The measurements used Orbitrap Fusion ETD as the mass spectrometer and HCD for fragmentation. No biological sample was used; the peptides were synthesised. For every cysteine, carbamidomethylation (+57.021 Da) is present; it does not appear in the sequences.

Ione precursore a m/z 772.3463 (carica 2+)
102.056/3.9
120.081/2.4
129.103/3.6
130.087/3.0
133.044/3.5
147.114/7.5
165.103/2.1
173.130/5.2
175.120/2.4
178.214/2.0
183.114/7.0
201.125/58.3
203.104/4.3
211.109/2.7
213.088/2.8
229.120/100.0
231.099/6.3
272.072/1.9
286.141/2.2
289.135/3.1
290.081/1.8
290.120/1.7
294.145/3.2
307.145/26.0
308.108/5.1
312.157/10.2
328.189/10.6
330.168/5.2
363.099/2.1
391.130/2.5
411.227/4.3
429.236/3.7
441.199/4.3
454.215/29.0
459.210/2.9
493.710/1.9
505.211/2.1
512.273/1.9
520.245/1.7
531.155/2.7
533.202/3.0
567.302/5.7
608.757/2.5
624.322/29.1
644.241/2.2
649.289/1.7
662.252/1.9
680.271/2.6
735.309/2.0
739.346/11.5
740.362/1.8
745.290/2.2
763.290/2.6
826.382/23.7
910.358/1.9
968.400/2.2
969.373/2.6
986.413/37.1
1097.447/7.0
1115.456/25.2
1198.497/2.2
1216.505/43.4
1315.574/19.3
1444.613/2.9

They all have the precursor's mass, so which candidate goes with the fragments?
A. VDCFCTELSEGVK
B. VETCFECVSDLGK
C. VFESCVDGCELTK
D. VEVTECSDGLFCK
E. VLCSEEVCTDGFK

D; VEVTECSDGLFCK. The b and y ion matches total 2 for A, 6 for B, 3 for C, 17 for D and 3 for E.

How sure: 99%
Annotated peaks:
immonium E 102.056
immonium F 120.081
y(1)-H2O 129.103
y(1)-NH3 130.087
immonium C(cam) 133.044
y(1) 147.114
a(2) 201.125
int(TE-CO) 203.104
b(2)-H2O 211.109
int(TE-H2O) 213.088
b(2) 229.120
int(TE) 231.099
int(EC-H2O) 272.072
int(DGL) 286.141
y(2)-H2O 289.135
int(EC) 290.081
y(2)-NH3 290.120
y(2) 307.145
int(FC) 308.108
int(EVT-H2O) 312.157
b(3) 328.189
int(EVT) 330.168
int(CSD) 363.099
int(TEC) 391.130
b(4)-H2O 411.227
b(4) 429.236
y(3) 454.215
int(EVTE) 459.210
y(8)^2 493.710
y(4) 567.302
y(10)^2 608.757
y(5) 624.322
y(11)-H2O^2 649.289
y(6) 739.346
y(6) isotope 740.362
y(7) 826.382
y(8)-H2O 968.400
y(8) 986.413
y(9)-H2O 1097.447
y(9) 1115.456
y(10)-H2O 1198.497
y(10) 1216.505
y(11) 1315.574
y(12) 1444.613